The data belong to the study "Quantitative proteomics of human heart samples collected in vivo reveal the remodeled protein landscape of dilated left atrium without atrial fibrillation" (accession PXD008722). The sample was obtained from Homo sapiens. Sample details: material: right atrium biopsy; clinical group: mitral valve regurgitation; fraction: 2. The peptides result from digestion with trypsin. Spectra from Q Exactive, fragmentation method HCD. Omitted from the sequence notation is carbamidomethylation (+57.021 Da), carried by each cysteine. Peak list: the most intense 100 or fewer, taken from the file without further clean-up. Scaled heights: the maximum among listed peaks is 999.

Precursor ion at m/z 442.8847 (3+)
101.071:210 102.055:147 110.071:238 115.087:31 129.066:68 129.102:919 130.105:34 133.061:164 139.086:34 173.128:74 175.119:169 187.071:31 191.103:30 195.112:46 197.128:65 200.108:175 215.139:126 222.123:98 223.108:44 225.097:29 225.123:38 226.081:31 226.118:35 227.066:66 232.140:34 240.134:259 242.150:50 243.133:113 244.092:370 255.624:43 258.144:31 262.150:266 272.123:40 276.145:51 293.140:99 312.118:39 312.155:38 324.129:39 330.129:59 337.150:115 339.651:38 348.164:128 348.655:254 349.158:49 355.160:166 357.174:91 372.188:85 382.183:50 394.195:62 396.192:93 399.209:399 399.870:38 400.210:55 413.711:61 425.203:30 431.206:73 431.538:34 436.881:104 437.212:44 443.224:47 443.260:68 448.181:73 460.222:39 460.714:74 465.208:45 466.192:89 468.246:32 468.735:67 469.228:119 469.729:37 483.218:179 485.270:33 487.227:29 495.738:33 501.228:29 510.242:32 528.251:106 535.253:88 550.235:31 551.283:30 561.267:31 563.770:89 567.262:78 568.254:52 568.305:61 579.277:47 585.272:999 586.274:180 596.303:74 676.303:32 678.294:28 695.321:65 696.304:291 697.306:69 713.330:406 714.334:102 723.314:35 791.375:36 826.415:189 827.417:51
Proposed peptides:
1. EKDQLQGEHSR (confidence 0.99)
Calculated monoisotopic mass: 1325.6324 Da
Mass error: -0.1 ppm
Share of listed intensity explained: 65%
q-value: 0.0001
Marked peaks: {"175.119": "y1", "262.150": "y2", "399.209": "y3", "200.108": "y3^2+", "528.251": "y4", "585.272": "y5", "293.140": "y5^2+", "713.330": "y6", "826.415": "y7", "413.711": "y7^2+", "535.253": "y9^2+", "357.174": "y9^3+", "399.870": "y10^3+", "258.144": "b2", "501.228": "b4", "382.183": "y3-NH3", "191.103": "y3-H2O^2+", "510.242": "y4-H2O", "255.624": "y4-H2O^2+", "567.262": "y5-H2O", "695.321": "y6-H2O", "696.304": "y6-NH3", "348.164": "y6-H2O^2+", "348.655": "y6-NH3^2+", "468.735": "y8-H2O^2+", "469.228": "y8-NH3^2+", "240.134": "b2-H2O", "355.160": "b3-H2O", "483.218": "b4-H2O", "596.303": "b5-H2O", "102.055": "a1", "436.881": "precursor-H2O^3+", "187.071": "int GE", "225.097": "int HS", "242.150": "int QL", "244.092": "int DQ", "324.129": "int GEH", "372.188": "int KDQ", "485.270": "int KDQL", "101.071": "Q immonium", "110.071": "H immonium", "349.158": "y6-NH3^2+ isotope", "400.210": "y3 isotope", "437.212": "precursor-H2O^3+ isotope", "469.729": "y8-NH3^2+ isotope", "586.274": "y5 isotope", "697.306": "y6-NH3 isotope", "714.334": "y6 isotope", "827.417": "y7 isotope"}